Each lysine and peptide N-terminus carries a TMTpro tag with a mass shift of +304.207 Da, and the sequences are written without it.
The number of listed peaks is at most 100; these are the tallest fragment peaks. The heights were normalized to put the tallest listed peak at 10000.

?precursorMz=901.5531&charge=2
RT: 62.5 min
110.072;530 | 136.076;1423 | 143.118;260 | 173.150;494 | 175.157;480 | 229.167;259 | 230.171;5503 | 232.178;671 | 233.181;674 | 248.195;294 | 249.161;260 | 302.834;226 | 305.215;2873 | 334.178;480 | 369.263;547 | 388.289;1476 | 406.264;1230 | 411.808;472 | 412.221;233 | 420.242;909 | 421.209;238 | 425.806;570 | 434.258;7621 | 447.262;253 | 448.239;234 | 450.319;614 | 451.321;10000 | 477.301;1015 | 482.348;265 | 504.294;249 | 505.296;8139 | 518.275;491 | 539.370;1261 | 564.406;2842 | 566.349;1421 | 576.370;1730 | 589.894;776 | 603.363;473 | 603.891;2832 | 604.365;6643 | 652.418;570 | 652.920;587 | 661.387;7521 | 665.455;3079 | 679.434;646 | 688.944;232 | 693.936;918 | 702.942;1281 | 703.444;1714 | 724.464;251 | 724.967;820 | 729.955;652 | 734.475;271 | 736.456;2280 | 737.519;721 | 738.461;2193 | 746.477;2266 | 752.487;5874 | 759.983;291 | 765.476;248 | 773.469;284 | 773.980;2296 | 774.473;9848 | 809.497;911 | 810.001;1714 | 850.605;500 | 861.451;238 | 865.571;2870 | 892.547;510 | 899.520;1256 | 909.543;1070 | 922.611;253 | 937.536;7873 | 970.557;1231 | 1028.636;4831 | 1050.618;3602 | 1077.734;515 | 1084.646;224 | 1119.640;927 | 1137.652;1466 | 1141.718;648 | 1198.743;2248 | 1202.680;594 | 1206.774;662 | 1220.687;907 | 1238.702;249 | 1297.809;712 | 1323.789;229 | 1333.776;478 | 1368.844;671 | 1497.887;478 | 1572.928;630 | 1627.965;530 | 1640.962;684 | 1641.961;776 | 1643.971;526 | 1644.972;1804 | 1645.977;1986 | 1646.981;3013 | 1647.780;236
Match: EAVGIYISTLK
Reliability: 99%
Modifications: only the fixed ones
Monoisotopic mass: 1801.0846 Da
Matched intensity: 64%
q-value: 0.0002
Order taken from the database: none
Fragment matches: 451.321 -> y1+, 774.473 -> b5+, 505.296 -> b2+, 937.536 -> b6+, 434.258 -> b1+, 661.387 -> b4+, 604.365 -> b3+, 752.487 -> y4+, 1028.636 -> y6+, 1050.618 -> b7+, 665.455 -> y3+, 305.215 -> cleaved tag, 865.571 -> y5+, 564.406 -> y2+, 746.477 -> a5+, 1198.743 -> y8+, 576.370 -> a3+, 1137.652 -> b8+, 136.076 -> immonium Y, 406.264 -> a1+, 909.543 -> a6+, 477.301 -> a2+, 1119.640 -> b8-H2O+, 1220.687 -> b9-H2O+, 1297.809 -> y9+, 1368.844 -> y10+, 1141.718 -> y7+, 892.547 -> precursor-H2O++, 334.178 -> internal GIY, 1333.776 -> b10-H2O+, 734.475 -> y4-H2O+, 447.262 -> internal GIYI, 1238.702 -> b9+

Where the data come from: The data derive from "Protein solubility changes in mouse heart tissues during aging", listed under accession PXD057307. Organism(s): Mus musculus. Digestion was done with trypsin. The peptide ions were fragmented by HCD; the mass spectrometer was Q Exactive HF.